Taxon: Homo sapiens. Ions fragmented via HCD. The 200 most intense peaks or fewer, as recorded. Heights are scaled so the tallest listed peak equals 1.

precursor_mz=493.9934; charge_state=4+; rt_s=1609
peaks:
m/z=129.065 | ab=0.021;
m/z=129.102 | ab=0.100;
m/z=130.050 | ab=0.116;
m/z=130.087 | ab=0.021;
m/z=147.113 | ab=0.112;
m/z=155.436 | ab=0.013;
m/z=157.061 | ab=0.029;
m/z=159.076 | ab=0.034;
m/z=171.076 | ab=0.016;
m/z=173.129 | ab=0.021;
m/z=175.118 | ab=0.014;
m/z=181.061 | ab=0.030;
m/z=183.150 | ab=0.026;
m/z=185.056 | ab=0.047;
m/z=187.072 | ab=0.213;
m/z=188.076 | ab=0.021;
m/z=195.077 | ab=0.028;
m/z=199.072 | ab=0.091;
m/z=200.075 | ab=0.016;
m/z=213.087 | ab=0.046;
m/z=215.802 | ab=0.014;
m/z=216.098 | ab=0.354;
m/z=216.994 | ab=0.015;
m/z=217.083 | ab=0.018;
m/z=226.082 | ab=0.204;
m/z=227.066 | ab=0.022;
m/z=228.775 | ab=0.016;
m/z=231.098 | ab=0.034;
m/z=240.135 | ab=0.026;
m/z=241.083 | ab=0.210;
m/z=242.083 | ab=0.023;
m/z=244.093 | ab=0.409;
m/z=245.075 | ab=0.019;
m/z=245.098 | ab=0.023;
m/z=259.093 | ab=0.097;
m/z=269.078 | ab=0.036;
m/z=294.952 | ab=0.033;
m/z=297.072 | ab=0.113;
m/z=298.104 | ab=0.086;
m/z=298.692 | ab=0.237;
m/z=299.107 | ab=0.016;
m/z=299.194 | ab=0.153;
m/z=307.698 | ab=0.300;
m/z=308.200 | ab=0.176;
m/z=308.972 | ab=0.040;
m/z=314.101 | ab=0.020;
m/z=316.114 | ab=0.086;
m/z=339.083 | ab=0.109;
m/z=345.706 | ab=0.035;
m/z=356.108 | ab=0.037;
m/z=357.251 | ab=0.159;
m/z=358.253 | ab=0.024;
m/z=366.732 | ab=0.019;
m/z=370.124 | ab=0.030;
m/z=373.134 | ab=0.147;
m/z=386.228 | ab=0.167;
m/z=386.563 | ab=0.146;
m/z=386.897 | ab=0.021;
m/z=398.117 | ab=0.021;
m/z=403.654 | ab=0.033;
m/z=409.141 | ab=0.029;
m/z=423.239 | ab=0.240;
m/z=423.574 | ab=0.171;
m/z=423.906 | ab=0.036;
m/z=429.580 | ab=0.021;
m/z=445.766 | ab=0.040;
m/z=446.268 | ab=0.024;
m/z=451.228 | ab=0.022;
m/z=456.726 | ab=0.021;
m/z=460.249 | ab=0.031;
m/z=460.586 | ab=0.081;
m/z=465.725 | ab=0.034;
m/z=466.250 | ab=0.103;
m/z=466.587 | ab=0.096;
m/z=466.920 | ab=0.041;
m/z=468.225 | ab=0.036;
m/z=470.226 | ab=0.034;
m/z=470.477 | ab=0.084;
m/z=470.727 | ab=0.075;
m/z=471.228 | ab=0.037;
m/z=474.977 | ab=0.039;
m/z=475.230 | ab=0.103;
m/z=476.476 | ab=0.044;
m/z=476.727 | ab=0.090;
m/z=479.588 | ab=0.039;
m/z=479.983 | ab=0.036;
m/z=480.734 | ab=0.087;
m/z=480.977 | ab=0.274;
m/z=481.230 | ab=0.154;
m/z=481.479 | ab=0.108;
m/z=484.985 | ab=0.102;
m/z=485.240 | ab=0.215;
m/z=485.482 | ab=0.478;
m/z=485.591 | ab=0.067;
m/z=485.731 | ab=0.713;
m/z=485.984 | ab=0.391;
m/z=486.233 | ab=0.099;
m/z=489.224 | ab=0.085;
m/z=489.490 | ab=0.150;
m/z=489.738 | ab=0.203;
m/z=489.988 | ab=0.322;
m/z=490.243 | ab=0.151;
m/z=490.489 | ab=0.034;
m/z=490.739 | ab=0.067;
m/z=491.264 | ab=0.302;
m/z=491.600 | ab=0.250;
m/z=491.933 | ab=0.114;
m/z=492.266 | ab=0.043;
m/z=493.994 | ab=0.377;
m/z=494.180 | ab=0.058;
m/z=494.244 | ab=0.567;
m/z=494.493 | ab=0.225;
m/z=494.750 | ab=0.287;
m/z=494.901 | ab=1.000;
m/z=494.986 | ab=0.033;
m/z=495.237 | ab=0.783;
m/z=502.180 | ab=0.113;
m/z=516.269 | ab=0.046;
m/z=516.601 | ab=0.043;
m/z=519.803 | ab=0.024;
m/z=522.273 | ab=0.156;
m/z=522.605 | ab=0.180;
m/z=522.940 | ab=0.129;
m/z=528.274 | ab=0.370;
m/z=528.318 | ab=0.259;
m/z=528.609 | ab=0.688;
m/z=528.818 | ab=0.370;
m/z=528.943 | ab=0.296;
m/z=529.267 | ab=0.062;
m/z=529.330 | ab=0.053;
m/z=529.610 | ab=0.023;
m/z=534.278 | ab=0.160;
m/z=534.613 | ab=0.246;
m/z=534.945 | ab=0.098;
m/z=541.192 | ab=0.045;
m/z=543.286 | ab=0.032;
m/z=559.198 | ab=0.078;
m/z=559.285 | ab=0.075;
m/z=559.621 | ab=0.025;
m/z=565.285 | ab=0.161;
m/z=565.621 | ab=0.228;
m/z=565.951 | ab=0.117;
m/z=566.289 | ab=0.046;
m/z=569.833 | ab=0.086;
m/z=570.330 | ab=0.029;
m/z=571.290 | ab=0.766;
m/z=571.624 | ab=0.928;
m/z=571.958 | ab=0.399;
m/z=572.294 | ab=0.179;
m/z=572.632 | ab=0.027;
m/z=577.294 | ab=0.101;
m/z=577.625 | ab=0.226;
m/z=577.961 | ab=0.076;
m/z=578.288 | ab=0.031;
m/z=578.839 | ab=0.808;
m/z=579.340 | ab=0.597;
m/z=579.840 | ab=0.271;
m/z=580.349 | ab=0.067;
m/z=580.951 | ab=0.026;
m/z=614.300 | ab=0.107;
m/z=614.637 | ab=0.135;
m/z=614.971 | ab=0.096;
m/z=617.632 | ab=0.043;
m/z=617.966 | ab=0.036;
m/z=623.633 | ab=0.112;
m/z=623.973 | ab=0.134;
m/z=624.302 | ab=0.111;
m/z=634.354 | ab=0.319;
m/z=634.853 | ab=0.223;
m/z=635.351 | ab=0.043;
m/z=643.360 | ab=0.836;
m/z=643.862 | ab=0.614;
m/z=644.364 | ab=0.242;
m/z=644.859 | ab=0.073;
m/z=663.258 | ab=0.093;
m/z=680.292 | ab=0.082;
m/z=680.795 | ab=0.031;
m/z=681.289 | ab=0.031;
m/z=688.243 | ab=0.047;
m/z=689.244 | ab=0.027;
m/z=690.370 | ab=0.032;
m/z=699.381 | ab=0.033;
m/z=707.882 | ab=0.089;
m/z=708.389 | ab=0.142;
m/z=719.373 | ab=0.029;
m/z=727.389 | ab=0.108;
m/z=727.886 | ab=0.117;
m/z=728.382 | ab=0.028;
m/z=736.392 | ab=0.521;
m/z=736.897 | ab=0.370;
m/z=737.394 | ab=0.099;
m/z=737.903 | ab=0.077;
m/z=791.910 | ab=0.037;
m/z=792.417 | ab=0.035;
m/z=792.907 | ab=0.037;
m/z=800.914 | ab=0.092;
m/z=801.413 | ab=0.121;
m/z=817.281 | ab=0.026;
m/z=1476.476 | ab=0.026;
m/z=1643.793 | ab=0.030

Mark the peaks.
129.102,y1-H2O
130.087,y1-NH3
147.113,y1
216.098,a2
226.082,b2-H2O
227.066,b2-NH3
244.093,b2
245.098,b2 isotope
298.104,int(EEG-H2O)
298.692,y5-H2O^2+
299.107,int(EEG-H2O) isotope
299.194,y5-H2O^2+ isotope
307.698,y5^2+
308.200,y5^2+ isotope
316.114,int(EEG)
356.108,b3-NH3
357.251,y3
358.253,y3 isotope
373.134,b3
386.228,y10^3+
386.563,y10^3+ isotope
386.897,y10^3+ 2nd isotope
470.226,int(DEKP)
489.490,precursor-H2O^4+
489.738,precursor-NH3^4+
489.988,precursor-NH3^4+ isotope
490.243,precursor-NH3^4+ 2nd isotope
490.489,precursor-NH3^4+ 3rd isotope
491.264,y13^3+
491.600,y13^3+ isotope
491.933,y13^3+ 2nd isotope
492.266,y13^3+ 3rd isotope
493.994,precursor^4+
494.244,precursor^4+ isotope
494.493,precursor^4+ 2nd isotope
502.180,b4
519.803,y9-NH3^2+
528.318,y9^2+
534.278,y14^3+
534.613,y14^3+ isotope
534.945,y14^3+ 2nd isotope
541.192,b5-H2O
559.198,b5
569.833,y10-H2O^2+
570.330,y10-H2O^2+ isotope
577.294,y15^3+
578.839,y10^2+
579.340,y10^2+ isotope
579.840,y10^2+ 2nd isotope
634.354,y11-H2O^2+
634.853,y11-H2O^2+ isotope
635.351,y11-H2O^2+ 2nd isotope
643.360,y11^2+
643.862,y11^2+ isotope
644.364,y11^2+ 2nd isotope
680.292,b12^2+
680.795,b12^2+ isotope
688.243,b6
689.244,b6 isotope
707.882,y12^2+
708.389,y12^2+ isotope
727.389,y13-H2O^2+
727.886,y13-NH3^2+
728.382,y13-NH3^2+ isotope
736.392,y13^2+
736.897,y13^2+ isotope
737.394,y13^2+ 2nd isotope
791.910,y14-H2O^2+
792.417,y14-H2O^2+ isotope
800.914,y14^2+
801.413,y14^2+ isotope
817.281,b7

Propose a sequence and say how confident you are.
1. NEEEGEETGLRDEKPIK (firm, 99%)